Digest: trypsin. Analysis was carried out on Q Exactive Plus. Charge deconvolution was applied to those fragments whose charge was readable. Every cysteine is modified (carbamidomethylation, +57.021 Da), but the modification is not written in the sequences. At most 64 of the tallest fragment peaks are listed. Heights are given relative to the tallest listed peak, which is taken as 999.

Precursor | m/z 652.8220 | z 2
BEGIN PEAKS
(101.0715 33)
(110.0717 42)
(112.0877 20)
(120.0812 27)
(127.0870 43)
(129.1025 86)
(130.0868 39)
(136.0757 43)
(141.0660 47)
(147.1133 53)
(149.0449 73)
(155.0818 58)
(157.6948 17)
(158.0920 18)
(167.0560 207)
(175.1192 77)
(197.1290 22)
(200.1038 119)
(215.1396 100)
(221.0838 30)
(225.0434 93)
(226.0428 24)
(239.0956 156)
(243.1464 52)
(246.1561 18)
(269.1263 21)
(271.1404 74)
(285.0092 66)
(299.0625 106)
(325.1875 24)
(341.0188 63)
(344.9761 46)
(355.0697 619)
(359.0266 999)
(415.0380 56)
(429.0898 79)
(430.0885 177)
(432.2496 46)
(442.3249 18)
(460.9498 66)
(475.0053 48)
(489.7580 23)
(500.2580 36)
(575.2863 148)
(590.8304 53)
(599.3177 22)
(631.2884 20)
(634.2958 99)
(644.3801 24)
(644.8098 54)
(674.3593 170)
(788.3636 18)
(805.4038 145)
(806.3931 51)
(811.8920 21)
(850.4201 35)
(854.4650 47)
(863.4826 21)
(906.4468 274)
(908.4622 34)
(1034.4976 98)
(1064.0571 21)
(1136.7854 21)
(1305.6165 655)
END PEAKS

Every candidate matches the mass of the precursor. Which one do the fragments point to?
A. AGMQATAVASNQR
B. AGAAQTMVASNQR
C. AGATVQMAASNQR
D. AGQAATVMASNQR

Select B (AGAAQTMVASNQR).

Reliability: 99%
Assigned peaks: a2 at 101.07; immonium R-NH3 at 112.09; y1-NH3 at 158.09; y1 at 175.12; b3 at 200.10; a4 at 243.15; b4 at 271.14; y5 at 575.29; b7 at 631.29; y6 at 674.36; y7 at 805.40; y8 at 906.45; y9 at 1034.50